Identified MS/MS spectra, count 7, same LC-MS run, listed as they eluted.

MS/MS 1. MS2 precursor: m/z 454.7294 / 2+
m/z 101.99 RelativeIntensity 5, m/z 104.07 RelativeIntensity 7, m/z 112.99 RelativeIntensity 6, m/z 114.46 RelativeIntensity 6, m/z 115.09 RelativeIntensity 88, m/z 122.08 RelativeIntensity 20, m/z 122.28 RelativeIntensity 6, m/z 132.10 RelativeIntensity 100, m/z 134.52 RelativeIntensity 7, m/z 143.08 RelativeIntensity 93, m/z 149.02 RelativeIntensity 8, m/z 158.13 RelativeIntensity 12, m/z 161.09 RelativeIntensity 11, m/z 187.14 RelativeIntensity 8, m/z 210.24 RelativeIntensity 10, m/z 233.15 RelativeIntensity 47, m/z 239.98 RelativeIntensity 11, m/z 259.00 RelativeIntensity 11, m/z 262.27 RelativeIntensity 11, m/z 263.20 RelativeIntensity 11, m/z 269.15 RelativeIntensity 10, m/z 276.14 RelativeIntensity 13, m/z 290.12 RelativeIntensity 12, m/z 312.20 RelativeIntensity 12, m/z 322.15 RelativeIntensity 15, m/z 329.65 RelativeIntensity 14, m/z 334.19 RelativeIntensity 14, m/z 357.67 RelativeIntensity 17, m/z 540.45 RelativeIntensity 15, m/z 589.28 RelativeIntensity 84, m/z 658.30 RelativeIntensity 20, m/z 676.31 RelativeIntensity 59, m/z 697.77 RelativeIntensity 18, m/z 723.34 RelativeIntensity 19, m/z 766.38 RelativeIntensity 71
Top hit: AAM[Oxidation]KGNSTL
Estimated confidence: 98%
Assigned peaks: {"y1": 132.10, "b2": 143.08, "a2": 115.09, "b6": 589.28, "y7": 766.38, "b7": 676.31, "y2": 233.15, "b7-H2O": 658.30, "b7-H2O++": 329.65, "internal M[Oxidation]K": 276.14, "b3": 290.12}

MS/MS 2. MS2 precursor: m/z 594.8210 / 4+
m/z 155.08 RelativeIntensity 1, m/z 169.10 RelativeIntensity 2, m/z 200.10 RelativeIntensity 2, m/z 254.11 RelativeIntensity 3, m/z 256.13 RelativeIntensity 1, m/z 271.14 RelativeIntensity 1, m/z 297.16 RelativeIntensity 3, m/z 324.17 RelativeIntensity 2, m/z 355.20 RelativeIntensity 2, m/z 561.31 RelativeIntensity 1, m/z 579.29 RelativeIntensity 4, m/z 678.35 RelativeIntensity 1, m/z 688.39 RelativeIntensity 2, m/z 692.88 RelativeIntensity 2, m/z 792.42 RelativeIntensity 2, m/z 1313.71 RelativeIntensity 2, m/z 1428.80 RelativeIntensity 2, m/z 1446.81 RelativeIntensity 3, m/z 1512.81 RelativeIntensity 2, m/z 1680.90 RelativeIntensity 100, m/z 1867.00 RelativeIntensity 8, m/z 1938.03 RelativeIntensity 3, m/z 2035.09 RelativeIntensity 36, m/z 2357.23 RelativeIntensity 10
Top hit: QAAAPASVPAQAPKRTQAPTKASE
Estimated confidence: 90%
Assigned peaks: {"y16": 1680.90, "y20": 2035.09, "y18": 1867.00, "b7-H2O": 579.29, "y19": 1938.03, "b3-NH3": 254.11, "internal PAQ": 297.16, "internal AP": 169.10, "y14": 1512.81, "y12": 1313.71, "b4-H2O": 324.17, "y13++": 692.88, "internal PASV": 355.20, "y15++": 792.42, "b2": 200.10, "b3": 271.14, "internal PAS": 256.13, "b8-H2O": 678.35}

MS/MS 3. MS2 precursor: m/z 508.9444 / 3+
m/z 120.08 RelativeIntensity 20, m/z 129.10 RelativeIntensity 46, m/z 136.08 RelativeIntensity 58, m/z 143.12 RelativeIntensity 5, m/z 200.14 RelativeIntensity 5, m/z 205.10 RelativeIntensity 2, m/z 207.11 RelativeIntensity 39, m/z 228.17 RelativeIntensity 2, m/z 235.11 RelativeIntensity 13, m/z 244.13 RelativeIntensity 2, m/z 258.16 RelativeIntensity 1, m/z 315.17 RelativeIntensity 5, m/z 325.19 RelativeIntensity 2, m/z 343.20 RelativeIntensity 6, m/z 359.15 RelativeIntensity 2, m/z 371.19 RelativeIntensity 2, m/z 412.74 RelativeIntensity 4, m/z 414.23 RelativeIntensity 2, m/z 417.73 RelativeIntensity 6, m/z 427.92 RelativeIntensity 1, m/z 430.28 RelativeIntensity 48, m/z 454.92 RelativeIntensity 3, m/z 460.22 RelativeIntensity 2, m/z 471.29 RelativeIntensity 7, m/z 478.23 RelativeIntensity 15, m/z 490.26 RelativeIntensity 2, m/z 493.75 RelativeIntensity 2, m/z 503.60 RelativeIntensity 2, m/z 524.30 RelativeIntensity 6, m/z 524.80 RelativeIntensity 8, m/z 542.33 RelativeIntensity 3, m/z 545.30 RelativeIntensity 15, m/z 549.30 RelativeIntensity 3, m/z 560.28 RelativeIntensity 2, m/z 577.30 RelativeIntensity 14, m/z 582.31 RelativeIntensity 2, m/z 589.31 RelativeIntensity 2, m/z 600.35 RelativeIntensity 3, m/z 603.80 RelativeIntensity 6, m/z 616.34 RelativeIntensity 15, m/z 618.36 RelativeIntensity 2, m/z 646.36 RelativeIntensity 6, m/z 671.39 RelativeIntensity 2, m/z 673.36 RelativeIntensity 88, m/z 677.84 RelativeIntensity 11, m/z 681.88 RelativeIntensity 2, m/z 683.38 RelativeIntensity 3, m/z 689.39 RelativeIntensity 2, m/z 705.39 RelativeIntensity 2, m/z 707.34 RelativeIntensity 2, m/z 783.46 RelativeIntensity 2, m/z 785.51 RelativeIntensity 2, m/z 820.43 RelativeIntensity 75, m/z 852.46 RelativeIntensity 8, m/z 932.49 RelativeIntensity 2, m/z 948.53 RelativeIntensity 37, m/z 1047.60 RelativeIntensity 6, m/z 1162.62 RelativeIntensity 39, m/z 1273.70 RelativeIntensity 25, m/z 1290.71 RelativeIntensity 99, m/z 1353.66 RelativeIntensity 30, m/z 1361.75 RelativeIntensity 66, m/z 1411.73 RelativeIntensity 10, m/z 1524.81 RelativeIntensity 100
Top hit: YAKDVKFGADARAL
Estimated confidence: 99%
Assigned peaks: {"prec": 1524.81, "y12": 1290.71, "y7": 673.36, "y8": 820.43, "y13": 1361.75, "imm Y": 136.08, "y4": 430.28, "y11": 1162.62, "a2": 207.11, "y9": 948.53, "imm F": 120.08, "b4": 478.23, "y6": 616.34, "y5": 545.30, "b5": 577.30, "b2": 235.11, "b7": 852.46, "internal KDVK": 471.29, "y10": 1047.60, "b7-H2O++": 417.73, "y10++": 524.30, "internal KDV": 343.20, "internal AKD": 315.17, "internal AK": 200.14, "a5": 549.30, "internal AKDV": 414.23, "internal FG": 205.10, "internal DVKF": 490.26, "b6": 705.39, "internal KD": 244.13, "b4-H2O": 460.22, "internal VK": 228.17}

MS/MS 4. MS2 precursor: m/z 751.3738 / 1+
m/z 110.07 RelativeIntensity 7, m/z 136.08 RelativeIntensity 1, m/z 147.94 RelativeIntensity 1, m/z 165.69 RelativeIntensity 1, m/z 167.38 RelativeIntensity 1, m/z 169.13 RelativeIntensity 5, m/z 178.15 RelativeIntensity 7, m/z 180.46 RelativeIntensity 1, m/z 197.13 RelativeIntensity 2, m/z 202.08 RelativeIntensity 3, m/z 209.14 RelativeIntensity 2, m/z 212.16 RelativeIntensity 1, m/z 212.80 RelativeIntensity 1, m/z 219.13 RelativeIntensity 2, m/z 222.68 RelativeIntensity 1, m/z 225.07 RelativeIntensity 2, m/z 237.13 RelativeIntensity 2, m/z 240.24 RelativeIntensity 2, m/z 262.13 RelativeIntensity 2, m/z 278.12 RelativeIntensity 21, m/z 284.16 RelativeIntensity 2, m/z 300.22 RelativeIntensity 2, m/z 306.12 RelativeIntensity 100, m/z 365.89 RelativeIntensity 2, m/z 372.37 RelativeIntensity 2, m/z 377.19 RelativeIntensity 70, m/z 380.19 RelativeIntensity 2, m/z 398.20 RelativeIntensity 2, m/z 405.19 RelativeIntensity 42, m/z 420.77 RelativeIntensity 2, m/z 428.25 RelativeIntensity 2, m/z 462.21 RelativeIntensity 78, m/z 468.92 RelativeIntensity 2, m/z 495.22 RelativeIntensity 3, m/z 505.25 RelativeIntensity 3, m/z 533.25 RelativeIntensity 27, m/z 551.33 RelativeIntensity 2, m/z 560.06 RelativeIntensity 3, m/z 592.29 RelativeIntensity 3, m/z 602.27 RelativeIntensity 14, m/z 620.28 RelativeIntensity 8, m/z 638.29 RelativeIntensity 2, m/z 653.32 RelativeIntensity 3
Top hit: [Gln->pyro-Glu]-QGHVGASL
Estimated confidence: 99%
Assigned peaks: {"b3": 306.12, "b5": 462.21, "a4": 377.19, "b4": 405.19, "b6": 533.25, "a3": 278.12, "b7-H2O": 602.27, "b7": 620.28, "imm H": 110.07, "a6": 505.25, "a7": 592.29, "internal HV-CO": 209.14, "y2": 219.13, "internal HV": 237.13, "y5-H2O": 428.25}

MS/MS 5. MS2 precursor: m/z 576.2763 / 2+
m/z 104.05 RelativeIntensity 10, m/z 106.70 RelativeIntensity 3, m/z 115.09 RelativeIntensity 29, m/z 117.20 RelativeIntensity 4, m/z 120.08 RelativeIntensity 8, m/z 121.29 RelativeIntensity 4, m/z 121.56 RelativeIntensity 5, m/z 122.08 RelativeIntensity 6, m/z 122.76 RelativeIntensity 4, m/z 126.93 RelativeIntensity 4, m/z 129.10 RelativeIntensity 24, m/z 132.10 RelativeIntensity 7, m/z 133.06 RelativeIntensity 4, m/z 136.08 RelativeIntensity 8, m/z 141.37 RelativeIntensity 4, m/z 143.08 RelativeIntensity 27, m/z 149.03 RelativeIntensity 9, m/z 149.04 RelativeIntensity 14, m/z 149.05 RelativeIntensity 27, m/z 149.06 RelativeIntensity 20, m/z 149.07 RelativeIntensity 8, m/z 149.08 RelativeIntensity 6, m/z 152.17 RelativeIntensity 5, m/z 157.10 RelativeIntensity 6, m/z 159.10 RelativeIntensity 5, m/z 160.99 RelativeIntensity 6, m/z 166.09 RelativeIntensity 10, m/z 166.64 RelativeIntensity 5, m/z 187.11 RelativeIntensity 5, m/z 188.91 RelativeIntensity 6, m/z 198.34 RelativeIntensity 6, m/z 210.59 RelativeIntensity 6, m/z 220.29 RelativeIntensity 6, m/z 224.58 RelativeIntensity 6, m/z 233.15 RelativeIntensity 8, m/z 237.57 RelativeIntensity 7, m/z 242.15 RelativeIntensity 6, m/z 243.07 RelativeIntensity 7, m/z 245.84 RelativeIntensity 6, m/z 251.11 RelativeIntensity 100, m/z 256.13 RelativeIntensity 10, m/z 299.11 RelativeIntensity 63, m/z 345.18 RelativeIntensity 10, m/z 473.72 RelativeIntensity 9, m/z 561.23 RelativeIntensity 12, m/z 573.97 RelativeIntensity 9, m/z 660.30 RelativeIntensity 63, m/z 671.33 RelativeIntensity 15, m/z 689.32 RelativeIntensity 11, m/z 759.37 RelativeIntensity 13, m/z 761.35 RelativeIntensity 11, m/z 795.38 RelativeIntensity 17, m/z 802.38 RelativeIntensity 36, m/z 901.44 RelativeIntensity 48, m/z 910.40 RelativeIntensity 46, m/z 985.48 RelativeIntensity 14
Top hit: AAVDGKEMVTM
Estimated confidence: 99%
Assigned peaks: {"y2": 251.11, "b9": 901.44, "y8": 910.40, "b8": 802.38, "a2": 115.09, "b2": 143.08, "y7": 795.38, "b7": 671.33, "imm M": 104.05, "b3": 242.15}

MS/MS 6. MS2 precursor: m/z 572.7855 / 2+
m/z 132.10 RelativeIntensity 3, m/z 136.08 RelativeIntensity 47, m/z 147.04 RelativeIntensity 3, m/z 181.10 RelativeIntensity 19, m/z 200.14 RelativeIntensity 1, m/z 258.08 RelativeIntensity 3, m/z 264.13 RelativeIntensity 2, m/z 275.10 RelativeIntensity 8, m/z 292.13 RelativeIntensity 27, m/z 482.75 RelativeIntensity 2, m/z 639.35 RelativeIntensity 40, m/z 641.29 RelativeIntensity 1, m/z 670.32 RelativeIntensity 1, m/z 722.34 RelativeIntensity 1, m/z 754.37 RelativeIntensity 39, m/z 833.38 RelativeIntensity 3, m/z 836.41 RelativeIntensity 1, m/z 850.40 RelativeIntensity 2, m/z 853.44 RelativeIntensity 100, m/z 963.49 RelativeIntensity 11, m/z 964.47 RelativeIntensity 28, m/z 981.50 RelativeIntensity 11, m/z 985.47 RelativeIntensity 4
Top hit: YQVDSRTYL
Estimated confidence: 99%
Assigned peaks: {"y7": 853.44, "imm Y": 136.08, "y5": 639.35, "y6": 754.37, "y8-NH3": 964.47, "b2": 292.13, "y8": 981.50, "y8-H2O": 963.49, "b2-NH3": 275.10, "b7-NH3": 833.38, "y1": 132.10, "b7": 850.40, "a2": 264.13, "y7-NH3": 836.41}

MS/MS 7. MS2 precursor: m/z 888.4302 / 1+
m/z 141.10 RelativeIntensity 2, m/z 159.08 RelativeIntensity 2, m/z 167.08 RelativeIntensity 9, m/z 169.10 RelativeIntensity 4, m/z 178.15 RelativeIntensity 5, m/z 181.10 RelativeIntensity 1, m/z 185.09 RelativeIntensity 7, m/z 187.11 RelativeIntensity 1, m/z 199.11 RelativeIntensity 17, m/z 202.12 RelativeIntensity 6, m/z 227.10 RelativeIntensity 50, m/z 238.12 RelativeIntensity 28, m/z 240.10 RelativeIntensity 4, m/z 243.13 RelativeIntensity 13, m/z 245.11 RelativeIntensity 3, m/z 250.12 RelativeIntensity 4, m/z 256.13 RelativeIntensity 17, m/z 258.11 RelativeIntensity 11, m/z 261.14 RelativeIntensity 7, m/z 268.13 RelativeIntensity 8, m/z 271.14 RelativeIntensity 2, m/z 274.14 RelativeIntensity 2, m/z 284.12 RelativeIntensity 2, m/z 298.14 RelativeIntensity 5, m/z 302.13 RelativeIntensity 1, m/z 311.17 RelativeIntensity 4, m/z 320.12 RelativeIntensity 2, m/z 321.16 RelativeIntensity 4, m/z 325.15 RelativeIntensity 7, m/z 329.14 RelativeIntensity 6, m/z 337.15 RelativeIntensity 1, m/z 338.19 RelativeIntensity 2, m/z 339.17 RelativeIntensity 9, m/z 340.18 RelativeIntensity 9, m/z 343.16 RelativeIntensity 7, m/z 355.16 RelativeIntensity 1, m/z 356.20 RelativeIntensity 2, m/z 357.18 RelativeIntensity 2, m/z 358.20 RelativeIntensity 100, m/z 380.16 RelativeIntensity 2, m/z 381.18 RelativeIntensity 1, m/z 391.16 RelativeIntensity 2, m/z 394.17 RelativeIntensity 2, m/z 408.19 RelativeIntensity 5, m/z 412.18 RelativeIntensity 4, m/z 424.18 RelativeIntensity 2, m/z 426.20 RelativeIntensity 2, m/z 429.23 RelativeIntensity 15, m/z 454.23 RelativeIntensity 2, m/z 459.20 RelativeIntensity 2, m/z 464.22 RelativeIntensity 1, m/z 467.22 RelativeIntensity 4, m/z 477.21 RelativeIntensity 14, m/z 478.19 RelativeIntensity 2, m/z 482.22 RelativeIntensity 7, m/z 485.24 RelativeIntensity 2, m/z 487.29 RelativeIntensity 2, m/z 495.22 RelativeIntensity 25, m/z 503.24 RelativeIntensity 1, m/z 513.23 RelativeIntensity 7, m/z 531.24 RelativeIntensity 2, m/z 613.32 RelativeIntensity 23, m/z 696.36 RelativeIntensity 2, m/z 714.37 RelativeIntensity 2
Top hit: SSTPSAPEL
Estimated confidence: 99%
Assigned peaks: {"y3": 358.20, "internal PSA-H2O": 238.12, "y6": 613.32, "internal PSA": 256.13, "y4": 429.23, "y2-H2O": 243.13, "y3-H2O": 340.18, "y2": 261.14, "internal PSAPE": 482.22, "b6-H2O": 513.23, "internal APE": 298.14, "y7-H2O": 696.36, "y7": 714.37, "internal TPSA": 357.18, "b6": 531.24, "b4-H2O": 355.16, "a6": 503.24}

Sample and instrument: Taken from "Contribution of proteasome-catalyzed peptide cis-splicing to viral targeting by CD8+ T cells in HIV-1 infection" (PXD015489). The analysed material came from Homo sapiens. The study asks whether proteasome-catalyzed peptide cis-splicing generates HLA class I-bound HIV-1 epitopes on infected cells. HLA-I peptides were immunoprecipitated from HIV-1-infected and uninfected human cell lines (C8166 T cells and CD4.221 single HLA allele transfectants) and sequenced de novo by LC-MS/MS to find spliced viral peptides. Recorded for this sample: strain: CD4.221 HLA-C*03:03 transfectant; material: B cell line cells; treatment: HIV-1 NL4-3 infection; extract: HLA class I-bound peptides (W6/32 immunoprecipitation). Protease treatment was omitted before the peptides were measured. Spectra from Orbitrap Fusion Lumos.